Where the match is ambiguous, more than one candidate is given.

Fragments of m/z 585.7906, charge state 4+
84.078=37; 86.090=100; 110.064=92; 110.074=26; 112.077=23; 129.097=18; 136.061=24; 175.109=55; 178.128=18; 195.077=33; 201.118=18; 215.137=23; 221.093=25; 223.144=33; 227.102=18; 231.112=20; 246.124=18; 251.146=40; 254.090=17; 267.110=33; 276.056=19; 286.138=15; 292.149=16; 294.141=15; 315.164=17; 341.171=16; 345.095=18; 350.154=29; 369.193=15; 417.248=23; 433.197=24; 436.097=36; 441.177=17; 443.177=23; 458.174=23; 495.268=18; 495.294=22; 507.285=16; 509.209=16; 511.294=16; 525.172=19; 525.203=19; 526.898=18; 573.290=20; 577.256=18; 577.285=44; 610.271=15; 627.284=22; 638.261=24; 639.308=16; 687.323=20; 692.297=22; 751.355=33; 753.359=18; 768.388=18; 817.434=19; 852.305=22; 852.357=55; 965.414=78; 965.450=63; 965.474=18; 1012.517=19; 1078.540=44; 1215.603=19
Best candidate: IQEM[Oxidation]HILMIHILC[Carbamidomethyl]DC[Carbamidomethyl]IER, tentative; IQEMHILM[Oxidation]IHILC[Carbamidomethyl]DC[Carbamidomethyl]IER, tentative
Same sequence; the site is what is uncertain.
Marked peaks (top candidate):
417.248,y3
577.285,y4
692.297,y5
852.357,y6
965.414,y7
1078.540,y8
1215.603,y9
768.388,b6
1012.517,b8
638.261,b5-NH3
751.355,b6-NH3
110.074,immonium H

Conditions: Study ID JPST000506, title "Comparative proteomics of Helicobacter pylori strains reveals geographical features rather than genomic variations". Experimental condition: organism: Helicobacter pylori. For digestion, trypsin was used.